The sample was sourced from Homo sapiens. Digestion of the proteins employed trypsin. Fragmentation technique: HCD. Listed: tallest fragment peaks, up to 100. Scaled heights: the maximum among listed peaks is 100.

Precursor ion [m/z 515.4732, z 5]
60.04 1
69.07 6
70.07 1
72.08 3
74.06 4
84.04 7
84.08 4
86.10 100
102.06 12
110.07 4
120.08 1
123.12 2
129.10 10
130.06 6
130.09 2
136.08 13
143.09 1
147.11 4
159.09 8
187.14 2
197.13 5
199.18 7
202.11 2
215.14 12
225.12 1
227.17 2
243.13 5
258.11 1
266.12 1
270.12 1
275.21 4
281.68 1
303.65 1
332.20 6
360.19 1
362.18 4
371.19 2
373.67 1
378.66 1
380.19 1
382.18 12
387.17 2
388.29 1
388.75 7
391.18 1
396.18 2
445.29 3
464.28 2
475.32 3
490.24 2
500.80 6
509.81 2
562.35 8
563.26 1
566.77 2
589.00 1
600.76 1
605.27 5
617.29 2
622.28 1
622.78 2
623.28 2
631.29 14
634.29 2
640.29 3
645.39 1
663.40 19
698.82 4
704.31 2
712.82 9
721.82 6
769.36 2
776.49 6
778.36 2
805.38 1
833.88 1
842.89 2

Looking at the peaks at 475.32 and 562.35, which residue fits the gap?
It works out to 87.03, which fits serine (S) (residue mass 87.03).

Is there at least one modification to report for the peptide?
No, nothing to report.

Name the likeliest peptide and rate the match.
#1 EIHQDWANREYIEIITSSIKK | 0.99

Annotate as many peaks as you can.
60.04 S immonium
74.06 y1++
84.04 E-H2O immonium
84.08 K-NH3 immonium
86.10 L/I immonium
102.06 a1
110.07 H immonium
129.10 y1-H2O
130.09 y1-NH3
136.08 Y immonium
147.11 y1
159.09 W immonium
199.18 int II-CO
215.14 a2
225.12 b2-H2O
227.17 int II
243.13 b2
266.12 int HQ
275.21 y2
281.68 y5++
332.20 y6++
362.18 b3-H2O
380.19 b3
388.29 y3
388.75 y7++
396.18 b6-H2O++
445.29 y8++
475.32 y4
490.24 b4-H2O
500.80 y9-H2O++
509.81 y9++
562.35 y5
563.26 int NREY
566.77 b9-H2O++
589.00 y15+++
605.27 b5-H2O
623.28 b5
631.29 b10-H2O++
640.29 b10++
645.39 y6-H2O
663.40 y6
712.82 b11-H2O++
721.82 b11++
769.36 b12-H2O++
776.49 y7
778.36 b12++
833.88 b13-H2O++
842.89 b13++

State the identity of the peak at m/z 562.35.
Ion: y5. m/z: 562.35. Corresponds to the last 5 residues (SSIKK), charge 1+.

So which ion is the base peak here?
At m/z 86.10: L/I immonium, corresponding to the immonium ion of leucine or isoleucine.

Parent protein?
Protein BRICK1 (BRK1, Q8WUW1), residues 11 to 31.